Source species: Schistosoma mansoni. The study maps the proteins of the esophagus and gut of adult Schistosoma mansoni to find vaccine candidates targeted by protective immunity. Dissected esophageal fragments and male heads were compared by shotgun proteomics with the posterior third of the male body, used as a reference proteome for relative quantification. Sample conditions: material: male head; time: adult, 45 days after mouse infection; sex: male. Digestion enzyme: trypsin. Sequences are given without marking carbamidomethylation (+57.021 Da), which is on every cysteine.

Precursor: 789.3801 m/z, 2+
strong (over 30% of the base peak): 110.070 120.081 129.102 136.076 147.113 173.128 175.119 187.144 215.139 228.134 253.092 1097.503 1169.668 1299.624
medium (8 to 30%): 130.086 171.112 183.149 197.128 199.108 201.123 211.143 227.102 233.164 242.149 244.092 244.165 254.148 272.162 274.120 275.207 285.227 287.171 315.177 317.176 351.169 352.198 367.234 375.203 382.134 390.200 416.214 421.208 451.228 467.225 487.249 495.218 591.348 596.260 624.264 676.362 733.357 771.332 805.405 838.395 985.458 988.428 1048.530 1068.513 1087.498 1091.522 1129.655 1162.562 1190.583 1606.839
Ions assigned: 187.144: a2+; 110.070: H immonium; 129.102: y1-H2O+; 120.081: F immonium; 215.139: b2+; 1299.624: y11-CH4SO+; 147.113: y1+; 130.086: y1-NH3+; 1162.562: y10-CH4SO+; 287.171: y3-CH4SO+; 197.128: b2-H2O+; 416.214: y4-CH4SO+; 390.200: int. LEF; 985.458: b8+; 351.169: y3+; 596.260: b5+; 352.198: b3+; 838.395: b7+; 805.405: y7-CH4SO+; 495.218: int. LHDE; 676.362: y6-CH4SO+; 467.225: b4+; 382.134: int. HDE
Interpretation: TLHDELEFIEGM[+15.9949]K 99%
Theoretical neutral mass: 1576.7443 Da | Matched intensity: 47% | Neutral mass: 1576.746 Da